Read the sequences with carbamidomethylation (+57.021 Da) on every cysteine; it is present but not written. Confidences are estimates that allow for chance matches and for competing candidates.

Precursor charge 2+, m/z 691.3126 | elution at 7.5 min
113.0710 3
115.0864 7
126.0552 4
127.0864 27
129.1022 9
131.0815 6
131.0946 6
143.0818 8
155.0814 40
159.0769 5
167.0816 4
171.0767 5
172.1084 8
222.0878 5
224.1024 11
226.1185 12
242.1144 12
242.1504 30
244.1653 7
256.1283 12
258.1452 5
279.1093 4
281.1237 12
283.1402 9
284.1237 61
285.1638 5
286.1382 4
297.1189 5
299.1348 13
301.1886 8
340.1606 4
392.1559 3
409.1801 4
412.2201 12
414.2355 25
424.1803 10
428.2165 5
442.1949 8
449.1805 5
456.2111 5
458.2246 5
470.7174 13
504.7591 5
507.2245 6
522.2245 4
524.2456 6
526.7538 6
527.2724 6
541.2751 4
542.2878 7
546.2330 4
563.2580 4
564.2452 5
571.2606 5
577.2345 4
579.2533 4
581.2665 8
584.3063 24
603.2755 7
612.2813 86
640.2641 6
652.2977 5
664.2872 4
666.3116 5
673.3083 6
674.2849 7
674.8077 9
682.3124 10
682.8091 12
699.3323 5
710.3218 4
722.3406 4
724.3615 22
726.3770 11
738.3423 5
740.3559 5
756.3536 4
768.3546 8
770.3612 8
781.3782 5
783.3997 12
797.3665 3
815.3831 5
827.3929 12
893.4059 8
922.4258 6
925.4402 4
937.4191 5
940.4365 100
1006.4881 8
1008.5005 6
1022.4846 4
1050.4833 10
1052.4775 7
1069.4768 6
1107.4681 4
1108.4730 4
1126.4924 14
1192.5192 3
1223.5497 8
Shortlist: {"GTPGEP[Oxidation]GADGP[Oxidation]P[Oxidation]GPK": 0.90}
PTMs: oxidation on P6, oxidation on P11 and oxidation on P12
Molecular formula: C57H88N16O24
Theoretical neutral mass: 1380.6157 Da
Precursor mass error: -3.7 ppm
Bonds covered: 12 of 14
Order not fixed by the main ion series: G1-T2, P14-K15
Labelled peaks:
y1-H2O+: 129.1022
a2+: 131.0815
b2+: 159.0769
int(P[Oxidation]GA): 242.1144
y2+: 244.1653
b3+: 256.1283
int(PGE): 284.1237
y3+: 301.1886
y4+: 414.2355
b5-H2O+: 424.1803
b5+: 442.1949
y10++: 470.7174
y5+: 527.2724
y6+: 584.3063
y13-H2O++: 603.2755
y13++: 612.2813
prec-H2O++: 682.3124
prec-NH3++: 682.8091
y7+: 699.3323
y8+: 770.3612
y9+: 827.3929
y10-H2O+: 922.4258
y10+: 940.4365
y11+: 1069.4768
y12-H2O+: 1108.4730
y12+: 1126.4924
y13+: 1223.5497

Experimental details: Sampled organism(s): Rattus norvegicus. Experimental condition: material: decellularized polycaprolactone fiber reinforced biotube. The proteins underwent trypsin digestion. The instrument was Orbitrap Fusion, and the fragmentation method was HCD.